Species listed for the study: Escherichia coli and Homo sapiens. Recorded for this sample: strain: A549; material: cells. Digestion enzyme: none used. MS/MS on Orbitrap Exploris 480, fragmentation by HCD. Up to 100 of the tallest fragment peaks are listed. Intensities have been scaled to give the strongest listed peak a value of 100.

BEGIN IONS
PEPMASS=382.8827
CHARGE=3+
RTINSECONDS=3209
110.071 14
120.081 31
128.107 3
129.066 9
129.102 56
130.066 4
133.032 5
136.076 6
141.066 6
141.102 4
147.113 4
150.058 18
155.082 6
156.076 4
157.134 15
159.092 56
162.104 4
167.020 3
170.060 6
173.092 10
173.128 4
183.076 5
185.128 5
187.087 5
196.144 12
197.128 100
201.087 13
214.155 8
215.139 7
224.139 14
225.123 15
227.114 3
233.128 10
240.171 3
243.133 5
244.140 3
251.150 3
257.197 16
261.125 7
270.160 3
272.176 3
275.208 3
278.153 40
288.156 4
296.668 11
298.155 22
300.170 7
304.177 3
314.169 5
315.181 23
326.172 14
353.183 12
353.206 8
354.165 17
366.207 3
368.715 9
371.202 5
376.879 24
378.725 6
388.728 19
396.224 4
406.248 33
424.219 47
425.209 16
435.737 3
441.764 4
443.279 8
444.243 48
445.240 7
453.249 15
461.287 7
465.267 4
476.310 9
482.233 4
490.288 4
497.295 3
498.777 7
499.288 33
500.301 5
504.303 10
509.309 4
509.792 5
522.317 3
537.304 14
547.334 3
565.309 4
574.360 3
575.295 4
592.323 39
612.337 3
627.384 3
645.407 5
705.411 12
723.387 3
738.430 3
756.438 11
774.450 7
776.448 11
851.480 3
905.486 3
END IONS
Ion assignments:
150.06,y1 +M
278.15,y2 +K
406.25,y3 +K
592.32,y4 +W
296.67,y4 2+
705.41,y5 +L
353.21,y5 2+
776.45,y6 +A
388.73,y6 2+
905.49,y7 +E
453.25,y7 2+
509.79,y8 2+ +L
499.29,b8 2+
261.13,y2-NH3
575.30,y4-NH3
288.16,y4-NH3 2+
444.24,y7-H2O 2+
224.14,b2-H2O
225.12,b2-NH3
353.18,b3-H2O
354.17,b3-NH3
424.22,b4-H2O
537.30,b5-H2O
723.39,b6-H2O
851.48,b7-H2O
490.29,b8-H2O 2+
214.16,a2
376.88,precursor-H2O 3+
157.13,int AL-CO
173.09,int EA-CO
183.08,int EA-H2O
185.13,int AL
201.09,int EA
215.14,int LE-CO
243.13,int LE
257.20,int KK
272.18,int LW-CO
300.17,int LW
314.17,int LEA
315.18,int WK
443.28,int WKK
159.09,Imm-W
Candidate peptides:
  QLEALWKKM | confident
PTMs: none
Theoretical neutral mass: 1145.6267 Da
Precursor mass error: -0.4 ppm
Intensity explained: 56%
Source protein: Alpha-ketoglutarate-dependent dioxygenase FTO (FTO, Q9C0B1)
Location: 402-410
Measured neutral mass: 1145.626 Da
Order taken from the database: none